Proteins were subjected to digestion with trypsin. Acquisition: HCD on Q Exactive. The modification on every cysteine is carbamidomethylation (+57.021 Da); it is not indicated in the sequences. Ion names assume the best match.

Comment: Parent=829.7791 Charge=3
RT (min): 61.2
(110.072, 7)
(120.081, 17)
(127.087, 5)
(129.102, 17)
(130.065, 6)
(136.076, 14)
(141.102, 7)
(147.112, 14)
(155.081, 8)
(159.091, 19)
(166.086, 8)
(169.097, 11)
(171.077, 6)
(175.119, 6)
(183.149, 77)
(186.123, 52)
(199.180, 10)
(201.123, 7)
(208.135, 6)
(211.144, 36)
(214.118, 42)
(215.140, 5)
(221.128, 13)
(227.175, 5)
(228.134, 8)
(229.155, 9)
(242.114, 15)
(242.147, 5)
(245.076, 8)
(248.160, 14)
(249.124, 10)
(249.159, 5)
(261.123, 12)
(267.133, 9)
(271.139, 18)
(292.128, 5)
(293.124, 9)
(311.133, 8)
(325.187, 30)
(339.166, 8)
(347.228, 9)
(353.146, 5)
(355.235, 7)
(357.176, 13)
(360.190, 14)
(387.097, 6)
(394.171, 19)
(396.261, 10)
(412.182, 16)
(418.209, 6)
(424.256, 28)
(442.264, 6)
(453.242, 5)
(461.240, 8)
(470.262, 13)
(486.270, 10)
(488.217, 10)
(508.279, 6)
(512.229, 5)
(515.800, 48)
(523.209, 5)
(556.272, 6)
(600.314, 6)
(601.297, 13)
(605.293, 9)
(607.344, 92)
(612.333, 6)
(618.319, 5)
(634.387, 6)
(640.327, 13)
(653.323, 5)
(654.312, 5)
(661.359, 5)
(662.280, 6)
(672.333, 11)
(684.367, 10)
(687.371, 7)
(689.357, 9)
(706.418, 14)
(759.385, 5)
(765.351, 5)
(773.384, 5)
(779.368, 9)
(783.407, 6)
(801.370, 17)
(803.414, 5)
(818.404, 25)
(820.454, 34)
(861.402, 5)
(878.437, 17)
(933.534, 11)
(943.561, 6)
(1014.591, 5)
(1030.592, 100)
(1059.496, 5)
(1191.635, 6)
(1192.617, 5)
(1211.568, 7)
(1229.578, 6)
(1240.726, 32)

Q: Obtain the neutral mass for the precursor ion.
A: It is 2486.315 Da, since (m/z − 1.00728) × 3 gives that value.

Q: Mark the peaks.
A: 147.112 (y1 +K); 248.160 (y2 +T); 347.228 (y3 +V); 607.344 (y5 +PY); 706.418 (y6 +V); 820.454 (y7 +N); 933.534 (y8 +L); 1030.592 (y9 +P); 515.800 (y9++); 1240.726 (y11 +PI); 214.118 (b2 +NV); 271.139 (b3 +G); 418.209 (b4 +F); 618.319 (b6 +SL); 689.357 (b7 +A); 818.404 (b8 +E); 129.102 (y1-H2O); 488.217 (b5-NH3); 600.314 (b6-H2O); 601.297 (b6-NH3); 672.333 (b7-NH3); 801.370 (b8-NH3); 1229.578 (b13-H2O); 186.123 (a2); 127.087 (PG-CO internal); 155.081 (PG internal); 183.149 (PI-CO internal); 201.123 (SL internal); 211.144 (PI internal); 228.134 (LN internal); 242.114 (PGS internal); 261.123 (PY internal); 292.128 (GFS internal); 325.187 (PLN internal); 360.190 (VPY internal); 424.256 (PLNV internal); 461.240 (PYVT internal); 634.387 (PIPLNV internal); 684.367 (PLNVPY internal); 120.081 (F immonium); 136.076 (Y immonium)

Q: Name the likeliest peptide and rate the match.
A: NVGFSLAEPGSSTPIPLNVPYVTK (prob. 99%)